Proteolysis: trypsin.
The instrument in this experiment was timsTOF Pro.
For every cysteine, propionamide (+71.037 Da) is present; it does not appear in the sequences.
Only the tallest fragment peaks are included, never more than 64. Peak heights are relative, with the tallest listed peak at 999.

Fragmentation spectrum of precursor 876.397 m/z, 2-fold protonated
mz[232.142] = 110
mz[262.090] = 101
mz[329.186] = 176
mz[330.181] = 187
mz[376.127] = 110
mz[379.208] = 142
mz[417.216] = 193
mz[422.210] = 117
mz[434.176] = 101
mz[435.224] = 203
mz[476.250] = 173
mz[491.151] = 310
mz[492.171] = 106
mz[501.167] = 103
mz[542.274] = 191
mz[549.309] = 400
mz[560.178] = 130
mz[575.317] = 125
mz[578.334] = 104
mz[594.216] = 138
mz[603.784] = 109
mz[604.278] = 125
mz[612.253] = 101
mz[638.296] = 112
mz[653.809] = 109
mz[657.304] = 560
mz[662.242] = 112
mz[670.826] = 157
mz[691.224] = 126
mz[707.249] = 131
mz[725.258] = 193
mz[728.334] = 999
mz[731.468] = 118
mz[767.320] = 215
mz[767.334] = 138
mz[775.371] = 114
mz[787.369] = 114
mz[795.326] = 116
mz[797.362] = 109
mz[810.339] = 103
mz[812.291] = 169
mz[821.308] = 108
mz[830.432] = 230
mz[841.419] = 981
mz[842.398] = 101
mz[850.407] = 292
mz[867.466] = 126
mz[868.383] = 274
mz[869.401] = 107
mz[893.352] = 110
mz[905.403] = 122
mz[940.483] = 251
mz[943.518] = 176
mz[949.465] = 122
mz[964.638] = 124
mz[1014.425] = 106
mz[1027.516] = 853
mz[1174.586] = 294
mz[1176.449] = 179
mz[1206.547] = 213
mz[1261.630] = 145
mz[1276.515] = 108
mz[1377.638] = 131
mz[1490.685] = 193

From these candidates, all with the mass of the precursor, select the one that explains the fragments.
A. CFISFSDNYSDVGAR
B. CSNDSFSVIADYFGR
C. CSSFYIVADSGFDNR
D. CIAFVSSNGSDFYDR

CSNDSFSVIADYFGR, option B.

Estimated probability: 99%
Identified fragments: 728.334 y6, 841.419 y7, 1027.516 y9, 657.304 y5, 491.151 b4, 1174.586 y10, 940.483 y8, 725.258 b6, 1490.685 y13, 542.274 y4, 812.291 b7, 1261.630 y11, 379.208 y3, 707.249 b6-H2O, 560.178 b5-H2O, 232.142 y2, 376.127 b3, 893.352 b8-H2O, 262.090 b2